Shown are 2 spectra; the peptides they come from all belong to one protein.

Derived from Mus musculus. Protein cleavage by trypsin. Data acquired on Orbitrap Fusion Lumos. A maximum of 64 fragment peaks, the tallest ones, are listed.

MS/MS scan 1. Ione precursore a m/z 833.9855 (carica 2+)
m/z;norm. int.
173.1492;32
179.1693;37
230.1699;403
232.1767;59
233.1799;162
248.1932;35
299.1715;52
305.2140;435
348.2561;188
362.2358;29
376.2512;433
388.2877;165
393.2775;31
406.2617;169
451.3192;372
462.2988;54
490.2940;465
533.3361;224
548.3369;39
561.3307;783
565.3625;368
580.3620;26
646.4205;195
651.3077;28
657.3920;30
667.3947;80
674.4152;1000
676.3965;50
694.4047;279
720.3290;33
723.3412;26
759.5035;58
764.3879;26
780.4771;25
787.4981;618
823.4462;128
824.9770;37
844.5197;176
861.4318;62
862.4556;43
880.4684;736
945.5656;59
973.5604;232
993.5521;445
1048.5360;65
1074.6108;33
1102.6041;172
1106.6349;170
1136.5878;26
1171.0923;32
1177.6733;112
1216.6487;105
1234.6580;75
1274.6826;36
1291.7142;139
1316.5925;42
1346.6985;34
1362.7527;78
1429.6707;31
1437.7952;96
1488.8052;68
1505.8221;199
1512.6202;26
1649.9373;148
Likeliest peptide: (tmtpro)-ANALLGEENK(tmtpro)
Probability: 99%
Explained peaks:
* 674.42 = b4
* 561.33 = b3
* 880.47 = y5
* 787.50 = b5
* 490.29 = b2
* 993.55 = y6
* 305.21 = whole tag
* 376.25 = b1
* 451.32 = y1
* 565.36 = y2
* 694.40 = y3
* 973.56 = b7
* 533.34 = a3
* 646.42 = a4
* 348.26 = a1
* 844.52 = b6
* 1102.60 = b8
* 1106.63 = y7
* 1291.71 = y9
* 823.45 = y4
* 1177.67 = y8
* 1216.65 = b9
* 945.57 = a7
* 759.50 = a5
* 462.30 = a2
* 299.17 = int NAL
* 676.40 = y3-H2O
* 862.46 = y5-H2O
* 548.34 = y2-NH3
* 824.98 = precursor-H2O++
* 1274.68 = y9-NH3
* 1074.61 = a8
* 657.39 = b4-NH3

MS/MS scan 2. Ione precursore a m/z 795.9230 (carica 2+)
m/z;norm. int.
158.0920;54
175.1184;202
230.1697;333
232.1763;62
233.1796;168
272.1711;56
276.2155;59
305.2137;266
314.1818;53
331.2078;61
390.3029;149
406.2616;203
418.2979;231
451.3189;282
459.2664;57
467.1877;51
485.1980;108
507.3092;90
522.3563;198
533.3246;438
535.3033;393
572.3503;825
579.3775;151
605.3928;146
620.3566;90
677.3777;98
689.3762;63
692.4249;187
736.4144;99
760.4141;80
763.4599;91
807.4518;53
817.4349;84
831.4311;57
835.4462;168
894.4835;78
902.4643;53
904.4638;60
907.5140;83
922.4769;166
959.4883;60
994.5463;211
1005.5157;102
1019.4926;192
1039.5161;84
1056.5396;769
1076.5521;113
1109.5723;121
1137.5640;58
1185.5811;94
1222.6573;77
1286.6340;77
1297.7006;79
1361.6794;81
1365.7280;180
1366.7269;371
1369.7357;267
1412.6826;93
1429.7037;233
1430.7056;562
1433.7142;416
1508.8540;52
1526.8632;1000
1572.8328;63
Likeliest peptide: (tmtpro)-TEPGAGSDLQGVR
Probability: 99%
Explained peaks:
* 572.35 = y5
* 1056.54 = y11
* 535.30 = b2
* 305.21 = whole tag
* 406.26 = b1
* 175.12 = y1
* 1019.49 = b8
* 485.20 = int PGAGSD
* 1185.58 = y12
* 507.31 = a2
* 1039.52 = y11-NH3
* 817.43 = b6
* 760.41 = b5
* 689.38 = b4
* 331.21 = y3
* 904.46 = b7
* 959.49 = y10
* 459.27 = y4
* 831.43 = y8
* 158.09 = y1-NH3
* 314.18 = y3-NH3
* 902.46 = y9

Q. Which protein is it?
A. Long-chain specific acyl-CoA dehydrogenase, mitochondrial (Acadl, P51174).

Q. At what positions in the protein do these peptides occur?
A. TEPGAGSDLQGVR (173-185), ANALLGEENK (270-279).

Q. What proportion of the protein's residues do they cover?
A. The peptides include 23 of the 430 residues of the protein (5%).